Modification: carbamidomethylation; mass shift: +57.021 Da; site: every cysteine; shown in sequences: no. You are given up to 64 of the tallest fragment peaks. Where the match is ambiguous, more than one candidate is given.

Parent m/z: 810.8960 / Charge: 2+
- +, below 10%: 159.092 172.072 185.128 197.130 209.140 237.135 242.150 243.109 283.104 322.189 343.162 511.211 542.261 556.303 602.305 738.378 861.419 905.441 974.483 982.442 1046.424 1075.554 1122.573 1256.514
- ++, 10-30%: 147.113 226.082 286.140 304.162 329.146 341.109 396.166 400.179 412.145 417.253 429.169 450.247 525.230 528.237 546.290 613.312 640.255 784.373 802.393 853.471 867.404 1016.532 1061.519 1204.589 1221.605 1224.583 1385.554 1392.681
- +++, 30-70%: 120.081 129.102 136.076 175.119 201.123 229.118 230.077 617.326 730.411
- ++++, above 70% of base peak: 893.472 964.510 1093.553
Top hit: DLGNQEAYLAEIER
P(correct): 0.99
Other candidates: n/a
Mods: none; Molecular formula: C69H109N19O26; Calculated monoisotopic mass: 1619.7791 Da; Explained intensity: 62%; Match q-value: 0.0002; Observed mass: 1619.777 Da; Order not fixed by the main ion series: D1-L2, E11-I12
Peak labels: imm. Y = 136.076; int GN = 172.072; y1 = 175.119; int LA = 185.128; a2 = 201.123; b2 = 229.118; int NQ = 243.109; b3 = 286.140; y2 = 304.162; int QEA = 329.146; b4 = 400.179; int GNQE = 429.169; b5-NH3 = 511.211; b5 = 528.237; y4 = 546.290; y10-H2O++ = 602.305; y5 = 617.326; b6-NH3 = 640.255; y6 = 730.411; precursor-NH3++ = 802.393; y7 = 893.472; y8 = 964.510; y9-H2O = 1075.554; y9 = 1093.553; y10-NH3 = 1204.589; y10 = 1221.605; y12 = 1392.681

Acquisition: The sample was sourced from Pocillopora acuta. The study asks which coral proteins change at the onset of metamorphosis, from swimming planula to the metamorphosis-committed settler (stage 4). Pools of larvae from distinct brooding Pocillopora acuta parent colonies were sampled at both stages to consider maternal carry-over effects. Pools of 10 larvae extracted with TFA and neutralised with Tris, reduced (TCEP), alkylated (chloroacetamide), trypsin-digested and C18-desalted. NanoLC on CSH C18 with a 45 min gradient, Q Exactive HF, positive ESI, Top20 DDA. Recorded for this sample: material: whole larvae (pool of 10); time: stage 4 settler. Digestion: trypsin. Spectra from Q Exactive HF, fragmentation method HCD.